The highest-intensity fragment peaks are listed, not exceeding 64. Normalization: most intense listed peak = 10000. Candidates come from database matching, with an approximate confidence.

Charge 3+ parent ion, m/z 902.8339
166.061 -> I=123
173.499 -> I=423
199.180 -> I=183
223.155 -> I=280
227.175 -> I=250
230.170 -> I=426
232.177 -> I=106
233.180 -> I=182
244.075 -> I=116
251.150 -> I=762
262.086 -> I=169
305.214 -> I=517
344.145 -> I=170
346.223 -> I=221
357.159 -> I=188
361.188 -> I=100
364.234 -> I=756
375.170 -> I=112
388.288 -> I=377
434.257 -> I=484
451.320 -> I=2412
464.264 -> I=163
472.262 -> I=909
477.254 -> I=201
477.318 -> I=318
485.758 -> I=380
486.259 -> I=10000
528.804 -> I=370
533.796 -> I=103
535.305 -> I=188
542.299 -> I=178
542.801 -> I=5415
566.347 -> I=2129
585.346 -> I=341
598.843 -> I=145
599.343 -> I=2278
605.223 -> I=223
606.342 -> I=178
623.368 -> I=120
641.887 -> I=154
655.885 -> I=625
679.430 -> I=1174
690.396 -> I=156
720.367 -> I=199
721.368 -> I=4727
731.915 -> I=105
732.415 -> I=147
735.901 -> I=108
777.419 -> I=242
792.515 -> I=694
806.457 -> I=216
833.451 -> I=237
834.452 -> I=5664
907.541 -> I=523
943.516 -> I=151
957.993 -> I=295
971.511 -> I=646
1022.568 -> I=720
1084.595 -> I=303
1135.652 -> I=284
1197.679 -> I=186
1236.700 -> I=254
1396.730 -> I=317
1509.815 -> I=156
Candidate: [+304.2071]-ETADIHLLIC[+57.0215]TIDDLIDK[+304.2071] (confidence 0.99)
PTMs: a TMTpro tag on the N-terminus, carbamidomethylation on C10 and a TMTpro tag on K18 | Mass error: -0.3 ppm | Bonds covered: 17 of 17 | Source protein: Palmitoyl-protein thioesterase ABHD10, mitochondrial (Abhd10, Q5I0K5) | Location: 274-291 | Taxon: Rattus norvegicus | Measured neutral mass: 2705.480 Da | Order not fixed by the main ion series: none
Peak assignments:
199.18 → internal-LL-CO
223.16 → internal-IH-CO
227.18 → internal-LL
244.08 → internal-C[+57.0215]T-H2O
251.15 → internal-IH
262.09 → internal-C[+57.0215]T
305.21 → tag ion
344.15 → internal-IDD
357.16 → internal-IC[+57.0215]T-H2O
364.23 → internal-IHL
375.17 → internal-IC[+57.0215]T
434.26 → b1
451.32 → y1
477.25 → b6-H2O^2
477.32 → internal-IHLL
486.26 → b6^2
533.80 → b7-H2O^2
535.31 → b2
542.80 → b7^2
566.35 → y2
599.34 → b8^2
606.34 → b3
655.89 → b9^2
679.43 → y3
721.37 → b4
735.90 → b10^2
777.42 → b11-H2O^2
792.52 → y4
806.46 → a5
834.45 → b5
907.54 → y5
943.52 → a6
957.99 → b14^2
971.51 → b6
1022.57 → y6
1084.60 → b7
1135.65 → y7
1197.68 → b8
1236.70 → y8
1396.73 → y9
1509.82 → y10

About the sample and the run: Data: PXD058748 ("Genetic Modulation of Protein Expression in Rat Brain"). Derived from Rattus norvegicus. The sample: material: whole brain. The digesting enzyme was trypsin. Instrument = Orbitrap Fusion; fragmentation = HCD.